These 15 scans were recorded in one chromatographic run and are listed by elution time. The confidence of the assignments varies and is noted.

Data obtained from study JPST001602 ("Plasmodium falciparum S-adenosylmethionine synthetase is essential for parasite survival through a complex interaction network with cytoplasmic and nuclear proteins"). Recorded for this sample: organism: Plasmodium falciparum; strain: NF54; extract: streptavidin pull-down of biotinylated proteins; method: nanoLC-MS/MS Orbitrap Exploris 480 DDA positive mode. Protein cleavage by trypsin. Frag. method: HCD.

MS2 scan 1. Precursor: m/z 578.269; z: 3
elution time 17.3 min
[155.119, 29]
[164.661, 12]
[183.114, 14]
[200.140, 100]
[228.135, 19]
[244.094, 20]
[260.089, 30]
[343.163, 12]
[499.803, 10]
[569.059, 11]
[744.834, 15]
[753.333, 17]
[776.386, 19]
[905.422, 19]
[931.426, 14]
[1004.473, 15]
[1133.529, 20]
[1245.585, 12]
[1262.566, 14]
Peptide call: NINEEEVEEEEKNK
Estimated confidence: high
Backbone bonds with an ion: 6 of 13 | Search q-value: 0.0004
Ion assignments: a2 = 200.140, b2 = 228.135, int NE = 244.094, y12^2+ = 753.333, y6 = 776.386, y7 = 905.422, y8 = 1004.473, y9 = 1133.529, y10 = 1262.566

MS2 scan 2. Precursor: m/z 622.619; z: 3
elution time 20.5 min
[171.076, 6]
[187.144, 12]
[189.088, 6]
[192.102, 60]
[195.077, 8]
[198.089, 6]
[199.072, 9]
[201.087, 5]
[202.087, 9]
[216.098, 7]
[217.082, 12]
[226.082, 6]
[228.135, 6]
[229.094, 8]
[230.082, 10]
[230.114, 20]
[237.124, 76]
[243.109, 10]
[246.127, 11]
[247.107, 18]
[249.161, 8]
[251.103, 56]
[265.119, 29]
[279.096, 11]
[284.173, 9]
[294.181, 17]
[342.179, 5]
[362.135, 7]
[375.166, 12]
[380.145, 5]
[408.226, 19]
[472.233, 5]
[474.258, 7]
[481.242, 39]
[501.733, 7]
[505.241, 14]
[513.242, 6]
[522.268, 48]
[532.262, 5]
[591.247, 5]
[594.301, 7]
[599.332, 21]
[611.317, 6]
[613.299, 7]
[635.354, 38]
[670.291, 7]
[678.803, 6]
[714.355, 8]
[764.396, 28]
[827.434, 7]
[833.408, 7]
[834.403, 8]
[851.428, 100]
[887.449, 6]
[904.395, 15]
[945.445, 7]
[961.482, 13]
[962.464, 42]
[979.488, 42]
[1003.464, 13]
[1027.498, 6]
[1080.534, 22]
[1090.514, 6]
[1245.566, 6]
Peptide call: DYTLQNQVNNYNDHK
Estimated confidence: very high
Backbone bonds with an ion: 7 of 14 | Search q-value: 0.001
Ion assignments: a2 = 251.103, b2 = 279.096, y2 = 284.173, b3-H2O = 362.135, b3 = 380.145, y4 = 513.242, y11-NH3^2+ = 678.803, y7 = 904.395, b8-NH3 = 945.445, b8 = 962.464, y8 = 1003.464, y10 = 1245.566
Likely co-fragmented peptide: YTQSEINNFK/2 at m/z 622.30, with b2 = 265.119, y2 = 294.181, y3 = 408.226, y4 = 522.268, y5 = 635.354, y6 = 764.396, y7 = 851.428, y8 = 979.488, y9 = 1080.534

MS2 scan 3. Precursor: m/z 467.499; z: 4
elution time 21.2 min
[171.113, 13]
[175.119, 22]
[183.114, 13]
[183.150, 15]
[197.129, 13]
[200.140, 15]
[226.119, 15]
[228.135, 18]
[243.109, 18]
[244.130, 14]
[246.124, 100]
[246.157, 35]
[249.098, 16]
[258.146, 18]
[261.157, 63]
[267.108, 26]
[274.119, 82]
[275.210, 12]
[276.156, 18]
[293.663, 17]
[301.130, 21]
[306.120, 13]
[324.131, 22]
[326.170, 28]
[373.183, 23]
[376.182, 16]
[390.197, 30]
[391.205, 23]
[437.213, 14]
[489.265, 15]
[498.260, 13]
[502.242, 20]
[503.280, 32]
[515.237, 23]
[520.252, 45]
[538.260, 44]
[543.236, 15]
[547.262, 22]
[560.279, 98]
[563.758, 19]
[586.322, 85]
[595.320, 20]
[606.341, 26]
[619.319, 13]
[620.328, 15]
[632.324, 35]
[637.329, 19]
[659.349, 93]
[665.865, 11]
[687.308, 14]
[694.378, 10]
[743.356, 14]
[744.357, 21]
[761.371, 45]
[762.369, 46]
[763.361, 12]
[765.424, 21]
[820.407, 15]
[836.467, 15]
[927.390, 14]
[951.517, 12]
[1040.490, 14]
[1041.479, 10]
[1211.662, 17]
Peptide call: INQYHPSAELKPLDNK
Estimated confidence: high
Backbone bonds with an ion: 7 of 15 | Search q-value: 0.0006
Ion assignments: a2 = 200.140, b2 = 228.135, y2-NH3 = 244.130, y2 = 261.157, y5^2+ = 293.663, int PLD = 326.170, y3 = 376.182, y4 = 489.265, int PSAEL = 498.260, int NQYH = 543.236, y5 = 586.322, y11^2+ = 606.341, b11-H2O^2+ = 632.324, y12-H2O^2+ = 665.865, b9 = 1040.490, y11 = 1211.662
Likely co-fragmented peptide: EHGITVEELNEK/3 at m/z 466.57, with b2 = 267.108, y2 = 276.156, b3 = 324.131, y3 = 390.197, b4 = 437.213, y4 = 503.280, b5 = 538.260, b6 = 637.329, y6 = 761.371

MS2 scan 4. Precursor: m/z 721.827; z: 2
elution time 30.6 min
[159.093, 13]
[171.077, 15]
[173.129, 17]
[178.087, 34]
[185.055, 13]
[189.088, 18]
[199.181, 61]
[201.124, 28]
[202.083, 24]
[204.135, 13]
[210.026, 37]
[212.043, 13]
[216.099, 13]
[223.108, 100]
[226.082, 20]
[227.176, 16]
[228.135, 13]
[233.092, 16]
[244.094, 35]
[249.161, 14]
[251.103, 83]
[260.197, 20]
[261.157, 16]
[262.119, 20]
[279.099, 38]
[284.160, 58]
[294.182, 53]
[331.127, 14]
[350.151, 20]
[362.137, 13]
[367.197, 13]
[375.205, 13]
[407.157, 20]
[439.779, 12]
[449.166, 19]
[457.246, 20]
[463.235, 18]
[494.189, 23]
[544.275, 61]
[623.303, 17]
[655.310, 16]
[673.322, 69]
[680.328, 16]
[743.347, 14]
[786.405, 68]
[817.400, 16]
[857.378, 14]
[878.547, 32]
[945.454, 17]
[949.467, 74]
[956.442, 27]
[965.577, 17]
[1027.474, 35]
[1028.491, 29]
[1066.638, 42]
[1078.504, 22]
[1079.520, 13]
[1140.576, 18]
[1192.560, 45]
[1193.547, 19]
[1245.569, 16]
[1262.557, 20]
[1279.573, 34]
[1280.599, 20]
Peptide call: YSNEYIESYFK
Estimated confidence: very high
Backbone bonds with an ion: 9 of 10 | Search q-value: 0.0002
Ion assignments: int SN = 202.083, int NE-CO = 216.099, a2 = 223.108, int NE-H2O = 226.082, b2-H2O = 233.092, int NE = 244.094, b2 = 251.103, y2 = 294.182, int SNE = 331.127, int NEY = 407.157, y3 = 457.246, b4 = 494.189, y4 = 544.275, y5-H2O = 655.310, y5 = 673.322, y6 = 786.405, y7 = 949.467, y8 = 1078.504, y9 = 1192.560, y10-NH3 = 1262.557, y10 = 1279.573

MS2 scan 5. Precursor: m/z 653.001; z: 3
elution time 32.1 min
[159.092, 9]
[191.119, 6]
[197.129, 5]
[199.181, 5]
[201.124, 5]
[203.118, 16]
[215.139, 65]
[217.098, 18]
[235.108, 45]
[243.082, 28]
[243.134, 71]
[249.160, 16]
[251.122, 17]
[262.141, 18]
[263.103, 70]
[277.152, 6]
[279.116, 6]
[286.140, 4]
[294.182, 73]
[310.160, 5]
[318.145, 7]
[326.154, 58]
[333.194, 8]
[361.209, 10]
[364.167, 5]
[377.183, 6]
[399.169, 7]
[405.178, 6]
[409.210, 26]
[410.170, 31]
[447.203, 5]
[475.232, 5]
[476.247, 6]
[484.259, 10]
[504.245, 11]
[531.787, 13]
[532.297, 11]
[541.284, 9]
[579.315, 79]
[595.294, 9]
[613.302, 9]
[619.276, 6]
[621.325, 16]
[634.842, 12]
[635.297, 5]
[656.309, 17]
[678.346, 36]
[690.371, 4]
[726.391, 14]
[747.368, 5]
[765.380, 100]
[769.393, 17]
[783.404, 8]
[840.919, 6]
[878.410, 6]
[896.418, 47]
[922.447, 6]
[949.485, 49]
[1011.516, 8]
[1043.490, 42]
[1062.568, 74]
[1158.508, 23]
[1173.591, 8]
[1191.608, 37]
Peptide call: IYVQDHEDNINGLLWK
Estimated confidence: low
Ion assignments: imm(W) = 159.092, a2 = 249.160, b2 = 277.152, y2 = 333.194, b13-H2O^2+ = 747.368, y14^2+ = 840.919, y15^2+ = 922.447
Likely co-fragmented peptide: FDFMSGPYVDK/2 at m/z 653.30, with y2 = 262.141, b2 = 263.103, y3 = 361.209, b3 = 410.170, y5 = 621.325, y6 = 678.346, y7 = 765.380, y8 = 896.418, y9 = 1043.490, y10 = 1158.508

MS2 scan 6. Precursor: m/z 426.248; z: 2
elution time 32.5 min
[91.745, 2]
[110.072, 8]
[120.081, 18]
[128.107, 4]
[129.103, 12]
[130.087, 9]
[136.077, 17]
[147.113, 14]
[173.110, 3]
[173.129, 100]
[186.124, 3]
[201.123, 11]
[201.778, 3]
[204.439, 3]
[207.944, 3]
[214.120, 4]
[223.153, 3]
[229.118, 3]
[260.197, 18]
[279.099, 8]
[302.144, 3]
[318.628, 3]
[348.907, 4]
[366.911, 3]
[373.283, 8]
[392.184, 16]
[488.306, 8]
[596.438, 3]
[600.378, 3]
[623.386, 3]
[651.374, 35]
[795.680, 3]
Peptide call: SLYDILK
Estimated confidence: high
Backbone bonds with an ion: 5 of 6
Ion assignments: y1-H2O = 129.103, y1-NH3 = 130.087, imm(Y) = 136.077, y1 = 147.113, a2 = 173.129, b2 = 201.123, int DI = 229.118, y2 = 260.197, int YD = 279.099, y3 = 373.283, int LYD = 392.184, y4 = 488.306, y5 = 651.374

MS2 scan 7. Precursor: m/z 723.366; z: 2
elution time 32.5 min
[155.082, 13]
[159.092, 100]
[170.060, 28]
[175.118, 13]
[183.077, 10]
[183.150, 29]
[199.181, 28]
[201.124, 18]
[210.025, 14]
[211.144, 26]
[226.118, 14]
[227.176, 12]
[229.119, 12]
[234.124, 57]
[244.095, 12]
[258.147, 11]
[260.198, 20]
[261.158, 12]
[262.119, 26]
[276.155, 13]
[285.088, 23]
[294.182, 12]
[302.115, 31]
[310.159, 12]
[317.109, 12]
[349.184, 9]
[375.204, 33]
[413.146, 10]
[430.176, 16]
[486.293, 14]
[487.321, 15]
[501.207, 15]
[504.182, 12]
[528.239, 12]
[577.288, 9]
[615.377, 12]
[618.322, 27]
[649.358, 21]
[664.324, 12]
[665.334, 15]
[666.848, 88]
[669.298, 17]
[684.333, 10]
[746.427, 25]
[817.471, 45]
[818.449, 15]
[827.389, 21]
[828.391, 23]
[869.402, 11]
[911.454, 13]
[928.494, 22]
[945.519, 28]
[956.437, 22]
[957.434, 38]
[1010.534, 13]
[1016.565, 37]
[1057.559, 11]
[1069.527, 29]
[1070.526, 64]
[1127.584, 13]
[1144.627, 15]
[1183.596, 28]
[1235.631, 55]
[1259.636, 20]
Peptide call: WDQAQAMQNLLK
Estimated confidence: very high
Backbone bonds with an ion: 9 of 11 | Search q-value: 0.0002
Ion assignments: imm(W) = 159.092, y2 = 260.198, b2 = 302.115, b3-NH3 = 413.146, b3 = 430.176, y4 = 487.321, b4 = 501.207, y5 = 615.377, y6 = 746.427, y7 = 817.471, y8-NH3 = 928.494, y8 = 945.519, y9 = 1016.565, y10-NH3 = 1127.584, y10 = 1144.627, y11 = 1259.636
Likely co-fragmented peptide: IPPQVFDYPIEK/2 at m/z 723.39, with b2 = 211.144, y2 = 276.155, y4 = 486.293, y5 = 649.358, y7 = 911.454, y10 = 1235.631

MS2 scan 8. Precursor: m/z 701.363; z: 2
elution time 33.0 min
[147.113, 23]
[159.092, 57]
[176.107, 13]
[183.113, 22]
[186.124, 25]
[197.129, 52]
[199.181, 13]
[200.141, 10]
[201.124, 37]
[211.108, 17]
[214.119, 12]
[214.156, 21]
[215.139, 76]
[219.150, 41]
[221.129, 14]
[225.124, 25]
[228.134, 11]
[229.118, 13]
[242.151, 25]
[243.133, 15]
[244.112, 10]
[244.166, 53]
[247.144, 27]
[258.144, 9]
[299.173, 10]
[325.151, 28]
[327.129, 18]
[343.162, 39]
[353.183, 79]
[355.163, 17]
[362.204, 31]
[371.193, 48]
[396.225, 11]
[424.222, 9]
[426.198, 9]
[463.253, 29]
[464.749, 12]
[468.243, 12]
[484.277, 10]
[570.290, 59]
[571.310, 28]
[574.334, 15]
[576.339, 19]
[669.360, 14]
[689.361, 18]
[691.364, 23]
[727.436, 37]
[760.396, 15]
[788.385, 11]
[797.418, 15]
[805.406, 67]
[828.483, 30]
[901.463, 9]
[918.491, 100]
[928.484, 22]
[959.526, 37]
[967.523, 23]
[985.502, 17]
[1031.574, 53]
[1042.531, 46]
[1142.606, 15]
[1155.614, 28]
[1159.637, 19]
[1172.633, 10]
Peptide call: FTWGIQVPNDPK
Estimated confidence: very high
Backbone bonds with an ion: 6 of 11 | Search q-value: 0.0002
Ion assignments: y1 = 147.113, imm(W) = 159.092, a2 = 221.129, y2 = 244.166, y5 = 570.290, y6 = 669.360, y7 = 797.418, y9 = 967.523
Likely co-fragmented peptide: FVLGGPAADAGLTGR/2 at m/z 701.38, with b2 = 247.144, y6 = 574.334, y7 = 689.361, y8 = 760.396, y10 = 928.484, y11 = 985.502, y12 = 1042.531, y13 = 1155.614

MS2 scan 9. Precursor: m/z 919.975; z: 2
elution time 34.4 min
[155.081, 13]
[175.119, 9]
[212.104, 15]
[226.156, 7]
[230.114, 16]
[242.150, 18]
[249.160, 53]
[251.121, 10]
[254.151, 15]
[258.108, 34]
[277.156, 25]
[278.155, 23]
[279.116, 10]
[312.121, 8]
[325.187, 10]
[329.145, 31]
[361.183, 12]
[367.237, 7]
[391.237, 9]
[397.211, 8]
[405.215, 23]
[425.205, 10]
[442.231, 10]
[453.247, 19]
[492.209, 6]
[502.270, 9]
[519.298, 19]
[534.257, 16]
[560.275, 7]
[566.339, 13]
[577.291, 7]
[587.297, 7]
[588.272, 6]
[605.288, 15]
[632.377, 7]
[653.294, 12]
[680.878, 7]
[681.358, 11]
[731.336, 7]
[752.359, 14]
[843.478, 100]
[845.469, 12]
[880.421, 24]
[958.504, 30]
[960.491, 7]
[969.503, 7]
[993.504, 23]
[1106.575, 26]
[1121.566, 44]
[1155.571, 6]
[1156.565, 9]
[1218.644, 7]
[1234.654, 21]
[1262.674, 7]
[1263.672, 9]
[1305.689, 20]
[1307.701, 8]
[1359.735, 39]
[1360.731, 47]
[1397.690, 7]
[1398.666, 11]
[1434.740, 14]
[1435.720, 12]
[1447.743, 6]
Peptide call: YIQEALYDPNIQIMK
Estimated confidence: very high
Backbone bonds with an ion: 11 of 14 | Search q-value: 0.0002
Ion assignments: int PN = 212.104, int QE-CO = 230.114, int IQ = 242.150, a2 = 249.160, int QE = 258.108, b2 = 277.156, y2 = 278.155, int PNI = 325.187, int QEA = 329.145, y3 = 391.237, b3 = 405.215, int IQEA = 442.231, int PNIQ = 453.247, y4-NH3 = 502.270, y4 = 519.298, b4 = 534.257, b5-NH3 = 588.272, b5 = 605.288, y5 = 632.377, y7 = 843.478, y8 = 958.504, y9 = 1121.566, y10 = 1234.654, y11 = 1305.689, y12 = 1434.740
Likely co-fragmented peptide: KSQIFTTYADNQPGVLIQVYEGER/3 at m/z 919.47, with y1 = 175.119, y3 = 361.183, y5 = 653.294, y6 = 752.359, y7 = 880.421, b8 = 969.503, y8 = 993.504, b10 = 1155.571, y11 = 1262.674, y12 = 1359.735

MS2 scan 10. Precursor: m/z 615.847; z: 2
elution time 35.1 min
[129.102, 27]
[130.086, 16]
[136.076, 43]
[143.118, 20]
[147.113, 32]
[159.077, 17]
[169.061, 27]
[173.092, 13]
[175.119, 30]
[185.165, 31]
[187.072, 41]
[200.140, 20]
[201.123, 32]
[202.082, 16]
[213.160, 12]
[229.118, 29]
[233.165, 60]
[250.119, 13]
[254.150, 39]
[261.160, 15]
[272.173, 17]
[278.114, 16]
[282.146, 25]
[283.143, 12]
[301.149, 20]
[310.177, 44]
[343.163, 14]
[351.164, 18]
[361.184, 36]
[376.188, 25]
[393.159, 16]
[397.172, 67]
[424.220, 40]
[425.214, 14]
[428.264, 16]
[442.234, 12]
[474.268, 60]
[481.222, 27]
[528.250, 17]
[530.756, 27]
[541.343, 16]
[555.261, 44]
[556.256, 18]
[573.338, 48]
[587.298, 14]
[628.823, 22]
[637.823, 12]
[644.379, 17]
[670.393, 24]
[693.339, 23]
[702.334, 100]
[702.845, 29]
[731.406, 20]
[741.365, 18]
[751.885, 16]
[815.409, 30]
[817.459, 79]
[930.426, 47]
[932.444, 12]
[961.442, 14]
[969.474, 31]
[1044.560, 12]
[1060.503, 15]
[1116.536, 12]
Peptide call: VSNIFELGVPR
Estimated confidence: high
Backbone bonds with an ion: 7 of 10 | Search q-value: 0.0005
Ion assignments: y1 = 175.119, y2 = 272.173, b3-H2O = 283.143, b3 = 301.149, y4 = 428.264, y5 = 541.343, y6 = 670.393, y7 = 817.459
Likely co-fragmented peptide: VLETHEDHVITEVLNSAVIGER/4 at m/z 615.82, with b2 = 213.160, y3 = 361.184, y4 = 474.268, y5 = 573.338, y6 = 644.379, y7 = 731.406, b8 = 961.442, b9 = 1060.503

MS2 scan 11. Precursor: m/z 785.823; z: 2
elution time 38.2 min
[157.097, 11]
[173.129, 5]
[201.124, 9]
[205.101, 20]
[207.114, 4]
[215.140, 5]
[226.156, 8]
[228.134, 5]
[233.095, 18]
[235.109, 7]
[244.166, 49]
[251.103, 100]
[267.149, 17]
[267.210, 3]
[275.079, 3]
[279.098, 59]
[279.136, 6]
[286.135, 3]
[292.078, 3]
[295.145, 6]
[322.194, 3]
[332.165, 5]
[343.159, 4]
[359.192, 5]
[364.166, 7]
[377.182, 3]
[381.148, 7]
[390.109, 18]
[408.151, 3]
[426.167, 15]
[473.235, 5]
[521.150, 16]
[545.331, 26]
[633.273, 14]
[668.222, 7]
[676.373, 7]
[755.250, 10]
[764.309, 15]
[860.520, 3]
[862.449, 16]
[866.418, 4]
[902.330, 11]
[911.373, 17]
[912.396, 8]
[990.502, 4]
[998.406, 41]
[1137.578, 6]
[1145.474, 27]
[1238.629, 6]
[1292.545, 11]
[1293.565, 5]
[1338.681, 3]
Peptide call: DYFFSFMC[+57.0215]NDPK
Estimated confidence: very high
Backbone bonds with an ion: 9 of 11 | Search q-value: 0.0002
Ion assignments: int FS-CO = 207.114, y2-H2O = 226.156, int FS = 235.109, y2 = 244.166, a2 = 251.103, int FF-CO = 267.149, int C[+57.0215]N = 275.079, b2 = 279.098, int MC[+57.0215] = 292.078, int FF = 295.145, y3 = 359.192, int C[+57.0215]ND = 390.109, b3-H2O = 408.151, b3 = 426.167, y4 = 473.235, int MC[+57.0215]ND = 521.150, y5 = 633.273, y6 = 764.309, y7 = 911.373, y8 = 998.406, y9 = 1145.474, y10 = 1292.545
Likely co-fragmented peptide: TMVTFQWMPSTIK/2 at m/z 785.40, with b2 = 233.095, b3 = 332.165, y5 = 545.331, y6 = 676.373, y7 = 862.449, y9 = 1137.578, y10 = 1238.629

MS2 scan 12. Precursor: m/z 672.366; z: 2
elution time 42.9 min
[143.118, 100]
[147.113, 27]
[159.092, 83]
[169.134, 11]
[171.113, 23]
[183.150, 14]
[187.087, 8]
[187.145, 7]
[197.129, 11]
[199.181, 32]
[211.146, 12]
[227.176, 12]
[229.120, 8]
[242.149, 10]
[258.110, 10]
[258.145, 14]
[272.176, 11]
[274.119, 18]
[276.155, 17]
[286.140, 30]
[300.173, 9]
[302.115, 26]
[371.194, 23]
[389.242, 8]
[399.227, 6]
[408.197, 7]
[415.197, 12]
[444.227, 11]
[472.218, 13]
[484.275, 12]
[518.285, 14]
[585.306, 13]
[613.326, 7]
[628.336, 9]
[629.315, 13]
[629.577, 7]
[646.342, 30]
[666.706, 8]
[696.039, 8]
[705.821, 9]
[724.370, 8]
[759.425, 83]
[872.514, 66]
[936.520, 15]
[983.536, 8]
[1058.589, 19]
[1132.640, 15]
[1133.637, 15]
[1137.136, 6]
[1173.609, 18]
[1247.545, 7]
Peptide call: GLDWLLQEIEK
Estimated confidence: very high
Backbone bonds with an ion: 9 of 10 | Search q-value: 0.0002
Ion assignments: a2 = 143.118, y1 = 147.113, imm(W) = 159.092, b2 = 171.113, int LL-CO = 199.181, int LL = 227.176, int LD = 229.120, int LQ = 242.149, int QE = 258.110, a3 = 258.145, int WL-CO = 272.176, int DW-CO = 274.119, y2 = 276.155, b3 = 286.140, int WL = 300.173, int DW = 302.115, int LQE = 371.194, y3 = 389.242, int LDW = 415.197, a4 = 444.227, b4 = 472.218, int LLQE = 484.275, y4 = 518.285, b5 = 585.306, y5-H2O = 628.336, y5-NH3 = 629.315, y5 = 646.342, y6 = 759.425, y7 = 872.514, y8 = 1058.589, y9 = 1173.609

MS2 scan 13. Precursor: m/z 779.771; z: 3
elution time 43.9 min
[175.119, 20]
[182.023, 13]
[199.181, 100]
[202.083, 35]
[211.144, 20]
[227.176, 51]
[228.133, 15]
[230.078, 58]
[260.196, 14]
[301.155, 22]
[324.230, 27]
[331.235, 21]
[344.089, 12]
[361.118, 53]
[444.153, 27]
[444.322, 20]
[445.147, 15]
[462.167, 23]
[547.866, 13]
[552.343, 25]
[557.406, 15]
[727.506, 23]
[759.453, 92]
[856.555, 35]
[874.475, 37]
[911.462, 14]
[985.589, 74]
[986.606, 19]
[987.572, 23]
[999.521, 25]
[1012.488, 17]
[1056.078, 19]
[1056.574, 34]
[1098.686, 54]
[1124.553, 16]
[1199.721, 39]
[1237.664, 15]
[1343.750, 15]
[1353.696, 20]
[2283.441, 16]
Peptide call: LIISSGSSHINQIIDPLNFLR
Estimated confidence: high
Backbone bonds with an ion: 7 of 20 | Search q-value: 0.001
Ion assignments: y1 = 175.119, a2 = 199.181, b2 = 227.176, y6 = 759.453, y7 = 874.475, y8 = 987.572, y18^2+ = 999.521, y19^2+ = 1056.078, y19^2+ M+1 = 1056.574, b12 = 1237.664
Likely co-fragmented peptide: NDMTLEEGLLLALK/2 at m/z 780.42, with b2 = 230.078, y2 = 260.196, y3 = 331.235, b3 = 361.118, y4 = 444.322, b4 = 462.167, y5 = 557.406, y7 = 727.506, y8 = 856.555, y9 = 985.589, y10 = 1098.686, y11 = 1199.721

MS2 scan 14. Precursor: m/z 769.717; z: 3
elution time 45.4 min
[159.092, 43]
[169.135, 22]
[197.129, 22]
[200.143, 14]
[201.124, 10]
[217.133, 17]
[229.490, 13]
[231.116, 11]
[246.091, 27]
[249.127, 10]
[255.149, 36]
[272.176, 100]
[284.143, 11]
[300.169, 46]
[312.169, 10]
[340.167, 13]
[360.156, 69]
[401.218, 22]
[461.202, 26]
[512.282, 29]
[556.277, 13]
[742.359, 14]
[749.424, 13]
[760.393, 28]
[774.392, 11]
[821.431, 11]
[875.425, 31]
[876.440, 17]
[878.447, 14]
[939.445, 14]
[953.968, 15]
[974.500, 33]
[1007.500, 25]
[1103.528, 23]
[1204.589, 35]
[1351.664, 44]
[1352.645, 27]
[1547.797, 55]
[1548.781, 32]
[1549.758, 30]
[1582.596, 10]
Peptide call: WLTPFDPVFTEVDTFHLDK
Estimated confidence: very high
Backbone bonds with an ion: 9 of 18 | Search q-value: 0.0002
Ion assignments: imm(W) = 159.092, int PV-CO = 169.135, int PV = 197.129, a2 = 272.176, b2 = 300.169, int PFD = 360.156, b3 = 401.218, int TPFD = 461.202, y4 = 512.282, int PFDPV = 556.277, b6-H2O = 742.359, y6 = 760.393, y13^2+ = 774.392, y7 = 875.425, y16^2+ = 953.968, y8 = 974.500, y9 = 1103.528, b10 = 1204.589, y11 = 1351.664, y13 = 1547.797

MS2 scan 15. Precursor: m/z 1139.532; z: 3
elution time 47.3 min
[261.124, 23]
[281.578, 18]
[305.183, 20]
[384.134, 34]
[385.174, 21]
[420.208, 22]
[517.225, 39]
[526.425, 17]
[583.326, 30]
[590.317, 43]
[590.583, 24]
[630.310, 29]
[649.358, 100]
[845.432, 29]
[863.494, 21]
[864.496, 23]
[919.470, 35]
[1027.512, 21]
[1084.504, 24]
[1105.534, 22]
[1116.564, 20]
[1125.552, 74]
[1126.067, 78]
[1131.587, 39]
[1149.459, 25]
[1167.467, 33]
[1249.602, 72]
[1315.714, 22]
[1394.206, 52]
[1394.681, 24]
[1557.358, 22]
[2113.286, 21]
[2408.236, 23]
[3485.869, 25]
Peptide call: C[+57.0215]EDATFQTDVPPAFGIFDGVGSWSLEGIDASK
Estimated confidence: low
Ion assignments: y3 = 305.183, y4 = 420.208, int PPAFGI = 583.326, y6 = 590.317, y9 = 919.470, y10 = 1105.534, y22-H2O^2+ = 1116.564, y22^2+ = 1125.552, b10-H2O = 1149.459, b10 = 1167.467, y12 = 1249.602